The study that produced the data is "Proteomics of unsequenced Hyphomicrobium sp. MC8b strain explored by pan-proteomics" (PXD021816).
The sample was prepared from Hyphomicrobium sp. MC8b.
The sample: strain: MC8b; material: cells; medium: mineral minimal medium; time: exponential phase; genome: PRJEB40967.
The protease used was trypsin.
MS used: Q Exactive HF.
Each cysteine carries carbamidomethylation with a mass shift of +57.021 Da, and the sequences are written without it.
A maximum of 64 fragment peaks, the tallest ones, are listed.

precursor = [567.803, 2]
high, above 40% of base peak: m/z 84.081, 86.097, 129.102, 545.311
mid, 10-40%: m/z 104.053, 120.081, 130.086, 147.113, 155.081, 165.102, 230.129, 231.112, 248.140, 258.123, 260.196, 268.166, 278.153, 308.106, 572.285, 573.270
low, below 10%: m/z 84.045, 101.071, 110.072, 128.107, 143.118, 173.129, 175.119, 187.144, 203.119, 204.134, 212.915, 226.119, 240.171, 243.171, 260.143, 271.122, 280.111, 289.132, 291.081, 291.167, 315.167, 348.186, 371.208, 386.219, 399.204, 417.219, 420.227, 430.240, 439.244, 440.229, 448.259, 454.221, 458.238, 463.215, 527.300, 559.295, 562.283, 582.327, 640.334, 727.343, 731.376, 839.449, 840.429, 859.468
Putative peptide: QFKAN[Deamidated]PGIMK
Posterior probability: 98%
Mods: deamidation on N5; Molecular formula: C51H83N13O14S; Share of listed intensity explained: 70%; Bonds covered: 6 of 9; Measured neutral mass: 1133.591 Da
Ion assignments:
84.045  immonium Q-NH3
84.081  immonium K-NH3
86.097  immonium L/I
101.071  a1
104.053  immonium M
120.081  immonium F
129.102  y1-H2O
130.086  y1-NH3
147.113  y1
155.081  internal PG
248.140  a2
258.123  b2-H2O
260.143  y2-H2O
268.166  internal PGI
278.153  y2
315.167  internal KAN[Deamidated]
386.219  b3-H2O
399.204  internal PGIM
420.227  b8-H2O++
430.240  y8++
448.259  y4
458.238  b4-NH3
545.311  y5
572.285  b5-H2O
573.270  b5-NH3
727.343  b7-NH3
731.376  y7
840.429  b8-NH3
859.468  y8